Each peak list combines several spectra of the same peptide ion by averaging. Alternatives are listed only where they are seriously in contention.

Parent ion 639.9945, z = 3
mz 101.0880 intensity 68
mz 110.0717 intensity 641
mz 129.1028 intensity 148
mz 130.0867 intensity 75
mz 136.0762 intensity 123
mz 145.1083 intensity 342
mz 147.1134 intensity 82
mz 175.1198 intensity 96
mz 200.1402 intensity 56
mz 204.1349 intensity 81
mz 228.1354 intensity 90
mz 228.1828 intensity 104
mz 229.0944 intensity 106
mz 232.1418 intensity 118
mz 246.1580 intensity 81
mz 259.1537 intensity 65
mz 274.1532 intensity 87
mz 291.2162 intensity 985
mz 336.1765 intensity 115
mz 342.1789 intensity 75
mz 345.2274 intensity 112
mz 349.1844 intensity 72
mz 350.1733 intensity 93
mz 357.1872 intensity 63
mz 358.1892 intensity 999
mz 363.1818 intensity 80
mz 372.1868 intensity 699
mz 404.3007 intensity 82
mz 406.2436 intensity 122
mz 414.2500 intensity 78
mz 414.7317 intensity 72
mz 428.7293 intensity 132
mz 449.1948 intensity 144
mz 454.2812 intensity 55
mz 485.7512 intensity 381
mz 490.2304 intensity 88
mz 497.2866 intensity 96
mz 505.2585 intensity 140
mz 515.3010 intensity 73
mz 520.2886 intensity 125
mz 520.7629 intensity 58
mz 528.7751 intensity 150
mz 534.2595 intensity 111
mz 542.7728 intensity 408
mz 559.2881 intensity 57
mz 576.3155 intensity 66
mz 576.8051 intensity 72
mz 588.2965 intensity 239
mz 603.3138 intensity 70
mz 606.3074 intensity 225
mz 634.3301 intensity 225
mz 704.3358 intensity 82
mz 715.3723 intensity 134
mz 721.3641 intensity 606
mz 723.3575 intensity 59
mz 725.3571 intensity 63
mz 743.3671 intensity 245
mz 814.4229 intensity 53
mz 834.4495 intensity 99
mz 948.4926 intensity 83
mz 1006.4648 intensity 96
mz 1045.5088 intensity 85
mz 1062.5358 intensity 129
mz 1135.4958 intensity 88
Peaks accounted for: 291.22 [y1], 406.24 [y2], 520.29 [y3], 634.33 [y4], 721.36 [y5], 834.45 [y6], 948.49 [y7], 1062.54 [y8], 232.14 [b1], 345.23 [b2], 505.26 [b3], 606.31 [b4], 743.37 [b5], 372.19 [b5^2], 428.73 [b6^2], 485.75 [b7^2], 542.77 [b8^2], 704.34 [y5-NH3], 1045.51 [y8-NH3], 725.36 [b5-H2O], 363.18 [b5-H2O^2], 534.26 [b8-NH3^2], 715.37 [a5], 200.14 [int(IN-CO)], 228.14 [int(IN)], 229.09 [int(NN)], 342.18 [int(INN)], 110.07 [Imm-H], 145.11 [cleaved tag]
Putative peptide: [iTRAQ4plex]-SIC[Carbamidomethyl]THINNISNNDK[iTRAQ4plex]
Probability: 0.99
Molecular formula: C73[13C]6H132N24[15N]2O27S
Intensity explained: 62%
Residues the ladder does not order: none

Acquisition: Sample from Plasmodium falciparum. Method used for fragmentation: HCD.